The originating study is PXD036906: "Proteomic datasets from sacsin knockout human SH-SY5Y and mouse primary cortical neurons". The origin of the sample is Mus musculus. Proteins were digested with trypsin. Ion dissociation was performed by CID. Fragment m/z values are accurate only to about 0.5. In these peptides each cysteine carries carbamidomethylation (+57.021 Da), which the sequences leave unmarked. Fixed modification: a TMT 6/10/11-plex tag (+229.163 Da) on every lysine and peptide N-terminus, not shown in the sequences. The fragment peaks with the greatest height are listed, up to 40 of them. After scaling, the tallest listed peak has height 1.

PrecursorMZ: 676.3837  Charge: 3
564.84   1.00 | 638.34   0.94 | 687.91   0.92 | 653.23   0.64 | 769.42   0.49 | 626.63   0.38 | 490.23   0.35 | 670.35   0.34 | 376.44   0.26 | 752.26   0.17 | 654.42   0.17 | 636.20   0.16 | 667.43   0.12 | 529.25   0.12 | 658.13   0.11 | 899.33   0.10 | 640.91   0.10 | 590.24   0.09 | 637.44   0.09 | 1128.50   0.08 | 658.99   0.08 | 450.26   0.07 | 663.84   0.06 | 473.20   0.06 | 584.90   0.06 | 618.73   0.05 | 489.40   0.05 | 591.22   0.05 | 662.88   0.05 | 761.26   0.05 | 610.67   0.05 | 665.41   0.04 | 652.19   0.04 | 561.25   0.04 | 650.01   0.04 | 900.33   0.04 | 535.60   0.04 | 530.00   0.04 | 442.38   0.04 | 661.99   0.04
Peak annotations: {"b_8++": 564.84, "b_9++": 638.34, "b_10++": 687.91, "y_3": 653.23, "b_11++": 769.42, "y_2": 490.23, "p-H2O+++": 670.35, "y_4": 752.26, "y_3 isotope": 654.42, "y_3-NH3": 636.20, "b_7++": 529.25, "y_5": 899.33, "b_3": 590.24, "b_8": 1128.50, "y_5++": 450.26, "y_2-NH3": 473.20, "y_5 isotope": 900.33}
Putative peptide: NVFPLEQAFVYNK
Estimated probability: 99%
Elemental formula: C91[13C]8H149N19[15N]2O24 | Monoisotopic mass: 2026.1293 Da | Share of listed intensity explained: 75% | Protein: Alpha-N-acetylglucosaminidase (Naglu, O88325) | Order not fixed by the main ion series: N1-F3, P4-Q7, N12-K13